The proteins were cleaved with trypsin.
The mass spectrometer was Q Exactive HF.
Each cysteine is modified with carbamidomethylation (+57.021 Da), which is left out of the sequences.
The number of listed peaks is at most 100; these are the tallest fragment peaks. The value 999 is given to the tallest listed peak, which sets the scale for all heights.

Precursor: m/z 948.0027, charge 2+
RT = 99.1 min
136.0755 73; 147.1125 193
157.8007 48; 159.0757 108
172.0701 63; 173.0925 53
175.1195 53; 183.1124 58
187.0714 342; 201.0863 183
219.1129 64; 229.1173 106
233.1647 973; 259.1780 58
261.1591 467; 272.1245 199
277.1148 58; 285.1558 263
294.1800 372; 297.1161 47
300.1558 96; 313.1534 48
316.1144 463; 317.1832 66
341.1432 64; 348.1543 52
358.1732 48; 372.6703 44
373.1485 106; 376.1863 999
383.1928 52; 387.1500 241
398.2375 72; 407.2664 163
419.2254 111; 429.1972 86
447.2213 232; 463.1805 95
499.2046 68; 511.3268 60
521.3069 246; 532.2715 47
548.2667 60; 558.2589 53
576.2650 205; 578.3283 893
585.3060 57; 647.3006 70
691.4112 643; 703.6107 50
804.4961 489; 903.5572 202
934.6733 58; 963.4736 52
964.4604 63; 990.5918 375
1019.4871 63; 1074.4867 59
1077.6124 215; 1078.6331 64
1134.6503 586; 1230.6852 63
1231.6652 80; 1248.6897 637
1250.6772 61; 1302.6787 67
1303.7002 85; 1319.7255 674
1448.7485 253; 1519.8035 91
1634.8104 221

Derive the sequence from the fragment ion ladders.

The precursor at m/z 948.0027 with charge 2+ has a neutral mass of 1893.991 Da.

The y ladder begins at 19.018 (water plus a proton) and is read from the C-terminus:
y1 147.1125: +128.0947 = K
y2 294.1800: +147.0675 = F
y3 407.2664: +113.0864 = L/I
y4 521.3069: +114.0405 = N
y5 578.3283: +57.0214 = G
y6 691.4112: +113.0829 = L/I
y7 804.4961: +113.0849 = L/I
y8 903.5572: +99.0611 = V
y9 990.5918: +87.0346 = S
y11 1134.6503: +144.0585 = a gap that fits G + S (order open)
y12 1248.6897: +114.0394 = N
y13 1319.7255: +71.0358 = A
y15 1519.8035: +200.0780 = a gap that fits A + E (order open)
Remainder from the last y ion to MH+: 375.19 = a stretch that the mass alone does not identify

The b series goes from the N-terminus, and its starting value is a proton (1.007):
b2 261.1591: +260.1518 = a gap that fits F + L/I (order open)
b3 376.1863: +115.0272 = D
b4 447.2213: +71.0350 = A
b5 576.2650: +129.0437 = E
b6 647.3006: +71.0356 = A

So far the sequence reads <gap 260.1518>DAEAN<gap 144.0585>SVLLGNLFK, with masses in place of the unread parts. L stands for leucine or isoleucine, which have the same mass.

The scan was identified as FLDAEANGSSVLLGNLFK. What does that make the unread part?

The gap of 260.1518 is FL, calculated 260.152.
The gap of 144.0585 is GS, calculated 144.053.
Its calculated mass is 1893.984 Da, and the precursor gives 1893.991.

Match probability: 0.99
Fragment ions: 376.1863 -> b3, 233.1647 -> a2, 578.3283 -> y5, 1319.7255 -> y13, 691.4112 -> y6, 1248.6897 -> y12, 1134.6503 -> y11, 804.4961 -> y7, 261.1591 -> b2, 316.1144 -> internal DAE, 990.5918 -> y9, 294.1800 -> y2, 187.0714 -> internal DA, 285.1558 -> internal LGN, 521.3069 -> y4, 387.1500 -> internal DAEA, 447.2213 -> b4, 576.2650 -> b5, 903.5572 -> y8, 272.1245 -> internal AEA, 147.1125 -> y1, 201.0863 -> internal AE, 407.2664 -> y3, 419.2254 -> a4, 159.0757 -> internal DA-CO, 229.1173 -> internal LD, 300.1558 -> internal LDA, 1519.8035 -> y15, 429.1972 -> internal LDAE, 1231.6652 -> y12-NH3, 398.2375 -> internal LLGN, 647.3006 -> b6, 1230.6852 -> y12-H2O, 172.0701 -> internal NG, 548.2667 -> a5, 558.2589 -> b5-H2O, 173.0925 -> internal AE-CO, 358.1732 -> b3-H2O